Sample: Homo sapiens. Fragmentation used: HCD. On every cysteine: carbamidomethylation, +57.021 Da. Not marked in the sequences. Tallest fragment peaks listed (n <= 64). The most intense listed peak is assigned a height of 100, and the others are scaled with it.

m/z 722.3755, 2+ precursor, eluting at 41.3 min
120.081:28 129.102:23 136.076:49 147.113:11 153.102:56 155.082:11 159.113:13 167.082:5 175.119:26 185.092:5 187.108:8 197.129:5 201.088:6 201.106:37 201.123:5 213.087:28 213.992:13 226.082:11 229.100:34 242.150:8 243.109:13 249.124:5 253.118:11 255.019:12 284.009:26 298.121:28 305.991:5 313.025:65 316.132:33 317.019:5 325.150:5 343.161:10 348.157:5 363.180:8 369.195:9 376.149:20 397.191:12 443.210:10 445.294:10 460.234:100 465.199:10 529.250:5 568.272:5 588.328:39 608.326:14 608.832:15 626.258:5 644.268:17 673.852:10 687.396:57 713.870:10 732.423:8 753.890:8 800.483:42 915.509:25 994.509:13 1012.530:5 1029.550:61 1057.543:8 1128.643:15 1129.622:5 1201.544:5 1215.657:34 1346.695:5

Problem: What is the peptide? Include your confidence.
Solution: PMSVNDIVKPGMR
How sure: 99%

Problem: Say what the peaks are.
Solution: 460.234 y4, 1029.550 y9, 687.396 y6, 800.483 y7, 588.328 y5, 201.106 a2, 229.100 b2, 1215.657 y11, 316.132 b3, 298.121 b3-18, 175.119 y1, 915.509 y8, 644.268 b6, 608.832 y11^2+i, 608.326 y11^2, 159.113 int(SV-28), 397.191 b4-18, 155.082 int(PG), 673.852 y12^2, 343.161 int(NDI), 443.210 y4-17, 713.870 parent-17^2, 187.108 int(SV), 363.180 y3, 1346.695 y12, 626.258 b6-18, 1012.530 y9-17, 529.250 b5

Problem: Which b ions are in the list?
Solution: b2, b3, b5 and b6.

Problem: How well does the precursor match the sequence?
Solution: The theoretical value, m/z 722.3760, yields a relative error of -0.7 ppm.

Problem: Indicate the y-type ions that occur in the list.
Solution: y1, y3, y4, y5, y6, y7, y8, y9, y11 and y12.

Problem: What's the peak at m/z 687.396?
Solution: The signal at m/z 687.396 corresponds to y6, namely the last 6 residues (VKPGMR), charge 1+.